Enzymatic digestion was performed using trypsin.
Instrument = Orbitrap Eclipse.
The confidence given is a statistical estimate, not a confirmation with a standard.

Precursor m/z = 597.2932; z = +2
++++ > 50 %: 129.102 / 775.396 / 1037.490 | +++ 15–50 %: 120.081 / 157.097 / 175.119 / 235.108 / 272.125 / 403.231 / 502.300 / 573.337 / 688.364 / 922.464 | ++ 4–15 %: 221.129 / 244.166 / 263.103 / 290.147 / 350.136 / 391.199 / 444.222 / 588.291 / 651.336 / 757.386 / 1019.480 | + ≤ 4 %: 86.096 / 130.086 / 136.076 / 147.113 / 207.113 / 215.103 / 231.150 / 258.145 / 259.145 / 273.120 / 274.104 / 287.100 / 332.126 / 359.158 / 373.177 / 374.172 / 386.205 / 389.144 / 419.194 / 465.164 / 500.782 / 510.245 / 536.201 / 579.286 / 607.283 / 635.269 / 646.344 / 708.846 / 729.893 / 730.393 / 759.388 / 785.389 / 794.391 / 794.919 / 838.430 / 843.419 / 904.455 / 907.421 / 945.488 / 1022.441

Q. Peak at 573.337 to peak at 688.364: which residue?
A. The gap equals 115.027 and corresponds to asparagine (N) with deamidation, which has a residue mass of 115.027.

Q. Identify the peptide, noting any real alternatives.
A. GVDFSN[Deamidated]AVLDR
Posterior probability: 99%

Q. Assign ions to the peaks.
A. {"86.10": "L/I immonium", "120.08": "F immonium", "129.10": "a_2", "157.10": "b_2", "175.12": "y_1", "207.11": "int FS-CO", "215.10": "int VD", "235.11": "int FS", "263.10": "int DF", "272.13": "b_3", "273.12": "y_2-NH3", "274.10": "int SN[Deamidated]A", "290.15": "y_2", "332.13": "int DFS-H2O", "350.14": "int DFS", "386.21": "y_3-NH3", "391.20": "a_4", "403.23": "y_3", "419.19": "b_4", "465.16": "int DFSN[Deamidated]", "502.30": "y_4", "510.25": "y_9-H2O^2", "573.34": "y_5", "588.29": "precursor-H2O^2", "688.36": "y_6", "757.39": "y_7-H2O", "775.40": "y_7", "922.46": "y_8", "1037.49": "y_9"}

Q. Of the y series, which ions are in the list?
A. y1, y2, y3, y4, y5, y6, y7, y8 and y9.

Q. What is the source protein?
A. Thylakoid lumenal 17.4 kDa protein (KIW84_052352, A0A9D4WPU8, Pisum sativum), residues 168 to 178.